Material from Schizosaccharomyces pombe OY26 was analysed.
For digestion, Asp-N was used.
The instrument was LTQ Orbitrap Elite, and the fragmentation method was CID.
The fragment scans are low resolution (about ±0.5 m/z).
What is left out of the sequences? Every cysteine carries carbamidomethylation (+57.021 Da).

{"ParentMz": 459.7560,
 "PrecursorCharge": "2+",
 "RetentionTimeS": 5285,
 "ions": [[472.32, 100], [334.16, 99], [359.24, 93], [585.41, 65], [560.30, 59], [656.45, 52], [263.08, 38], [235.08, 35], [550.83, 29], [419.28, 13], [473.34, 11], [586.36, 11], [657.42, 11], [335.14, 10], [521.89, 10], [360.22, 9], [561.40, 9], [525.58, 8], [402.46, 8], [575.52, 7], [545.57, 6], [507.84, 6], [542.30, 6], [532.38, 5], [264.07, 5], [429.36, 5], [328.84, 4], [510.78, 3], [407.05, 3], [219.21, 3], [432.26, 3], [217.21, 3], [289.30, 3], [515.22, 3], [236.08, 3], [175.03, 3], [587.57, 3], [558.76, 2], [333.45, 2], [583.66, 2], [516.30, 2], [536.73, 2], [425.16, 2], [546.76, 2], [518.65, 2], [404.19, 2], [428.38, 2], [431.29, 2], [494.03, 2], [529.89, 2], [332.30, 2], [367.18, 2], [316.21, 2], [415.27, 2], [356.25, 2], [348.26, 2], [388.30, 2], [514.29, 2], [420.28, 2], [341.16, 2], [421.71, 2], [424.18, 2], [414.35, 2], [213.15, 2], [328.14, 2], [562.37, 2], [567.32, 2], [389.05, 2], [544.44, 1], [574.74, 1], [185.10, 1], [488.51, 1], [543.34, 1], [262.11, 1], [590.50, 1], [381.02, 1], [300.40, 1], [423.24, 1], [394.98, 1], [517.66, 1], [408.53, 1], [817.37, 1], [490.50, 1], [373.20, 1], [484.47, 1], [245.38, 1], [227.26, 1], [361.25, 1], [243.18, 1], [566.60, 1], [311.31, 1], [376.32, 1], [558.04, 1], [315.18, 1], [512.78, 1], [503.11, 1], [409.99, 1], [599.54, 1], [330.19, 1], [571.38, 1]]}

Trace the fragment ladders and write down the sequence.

Given a precursor m/z of 459.7560 and a charge of 2+, the neutral mass equals 917.497 Da.

y series from the C-terminal end, starting value H2O + H+ (19.018):
y1 175.03: +156.01 = R
y3 359.24: +184.21 = tentatively A + L/I, or P + S, order unknown
y4 472.32: +113.08 = L/I
y5 585.41: +113.09 = L/I
y6 656.45: +71.04 = A
Beyond the last y ion, up to the whole peptide (MH+): 262.05 = tentatively D + F, or D + M(+15.99), or M + M, or V + Y, order unknown

From the N-terminus, the b series, with one proton (1.007) as its origin:
b2 263.08: +262.07 = tentatively D + F, or D + M(+15.99), or M + M, or V + Y, order unknown
b3 334.16: +71.08 = A
b5 560.30: +226.14 = tentatively E + P, or L/I + L/I, order unknown
b6 657.42: +97.12 = P
Spacing between the final b ion and MH+ minus water: 243.07 = tentatively D + K/Q, or E + N, or G + W, or R + S, order unknown

b 657.42 plus y 175.03 differs from the neutral mass plus two protons by 87.06 = S

Combined: (262.07 Da)ALLPSR. These steps give only the mass of each gap. L = Leu or Ile.

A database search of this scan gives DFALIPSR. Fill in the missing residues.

DF weighs 262.095, for the gap of 262.07.
Its calculated mass is 917.497 Da, and the precursor gives 917.497.

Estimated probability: 99%
Peak identities: 472.32 is y4+, 334.16 is b3+, 359.24 is y3+, 585.41 is y5+, 560.30 is b5+, 656.45 is y6+, 263.08 is b2+, 235.08 is a2+, 419.28 is a4+, 473.34 is y4+ M+1, 586.36 is y5+ M+1, 657.42 is b6+, 360.22 is y3+ M+1, 561.40 is b5+ M+1, 402.46 is y7++, 542.30 is b5-H2O+, 532.38 is a5+, 429.36 is b4-H2O+, 328.84 is y6++, 175.03 is y1+, 543.34 is b5-H2O+ M+1